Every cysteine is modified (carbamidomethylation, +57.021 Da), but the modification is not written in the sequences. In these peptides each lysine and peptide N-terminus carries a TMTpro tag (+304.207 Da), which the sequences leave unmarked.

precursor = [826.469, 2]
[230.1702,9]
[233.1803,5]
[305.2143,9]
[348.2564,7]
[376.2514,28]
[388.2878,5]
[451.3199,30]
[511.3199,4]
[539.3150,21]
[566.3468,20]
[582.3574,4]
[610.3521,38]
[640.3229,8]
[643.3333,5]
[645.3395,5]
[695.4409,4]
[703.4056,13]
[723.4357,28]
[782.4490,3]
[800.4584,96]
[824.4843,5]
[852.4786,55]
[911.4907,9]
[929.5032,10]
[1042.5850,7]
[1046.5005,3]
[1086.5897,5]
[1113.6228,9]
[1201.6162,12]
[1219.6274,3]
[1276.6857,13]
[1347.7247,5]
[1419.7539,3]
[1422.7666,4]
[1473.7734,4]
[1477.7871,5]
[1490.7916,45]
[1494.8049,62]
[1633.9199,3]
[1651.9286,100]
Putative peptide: AYAIEPHDK
Posterior probability: 99%
PTMs: only the fixed ones; Bond coverage: 8 of 8; Organism: Python bivittatus; Observed mass: 1650.923 Da
Peak identities: whole tag = 305.2143, a1 = 348.2564, b1 = 376.2514, y1 = 451.3199, a2 = 511.3199, b2 = 539.3150, y2 = 566.3468, a3 = 582.3574, b3 = 610.3521, a4 = 695.4409, y3 = 703.4056, b4 = 723.4357, y4-H2O = 782.4490, y4 = 800.4584, a5 = 824.4843, b5 = 852.4786, y5-H2O = 911.4907, y5 = 929.5032, y6 = 1042.5850, b7 = 1086.5897, y7 = 1113.6228, b8 = 1201.6162, y8 = 1276.6857, precursor = 1651.9286

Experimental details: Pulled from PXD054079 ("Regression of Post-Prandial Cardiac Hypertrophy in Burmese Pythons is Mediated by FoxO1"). The sample material stems from Python bivittatus. Conditions of this sample: material: heart ventricle tissue; mixed: pooled feeding timepoints (TMT multiplex). Digestion of the proteins employed trypsin. Mass spectrometer: Q Exactive HF-X. These are deconvoluted peaks, so an ion of higher charge, the precursor included, can appear at its 1+ m/z.